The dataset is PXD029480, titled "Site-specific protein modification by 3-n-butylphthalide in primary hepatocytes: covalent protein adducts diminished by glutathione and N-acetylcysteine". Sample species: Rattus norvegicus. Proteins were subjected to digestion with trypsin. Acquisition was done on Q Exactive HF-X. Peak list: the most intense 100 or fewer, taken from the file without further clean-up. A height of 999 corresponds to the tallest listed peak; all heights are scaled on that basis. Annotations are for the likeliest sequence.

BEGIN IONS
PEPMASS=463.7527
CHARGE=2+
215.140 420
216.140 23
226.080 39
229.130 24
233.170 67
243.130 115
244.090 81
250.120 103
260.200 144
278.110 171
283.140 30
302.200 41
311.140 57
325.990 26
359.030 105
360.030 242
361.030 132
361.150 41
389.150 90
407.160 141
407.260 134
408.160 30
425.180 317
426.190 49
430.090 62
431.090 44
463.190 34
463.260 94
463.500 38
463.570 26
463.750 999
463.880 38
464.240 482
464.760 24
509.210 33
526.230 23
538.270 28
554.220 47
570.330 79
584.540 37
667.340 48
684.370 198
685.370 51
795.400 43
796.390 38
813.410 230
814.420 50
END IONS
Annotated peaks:
* 260.200 = y2 +IK
* 407.260 = y3 +F
* 570.330 = y4 +Y
* 684.370 = y5 +N
* 813.410 = y6 +E
* 243.130 = b2 +LE
* 667.340 = y5-17
* 795.400 = y6-18
* 796.390 = y6-17
* 215.140 = a2
* 463.750 = p(2+)
* 226.080 = internal-EN-18
* 244.090 = internal-EN
* 250.120 = internal-NY-28
* 278.110 = internal-NY
* 311.140 = internal-YF
* 425.180 = internal-NYF
* 554.220 = internal-ENYF
* 685.370 = y5 13C
* 814.420 = y6 13C
Possible sequences:
- LENYFIK (99%)
Molecular formula: C45H67N9O12
Calculated mass: 925.4909 Da
Precursor error: -0.1 ppm
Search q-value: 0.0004
Neutral mass: 925.491 Da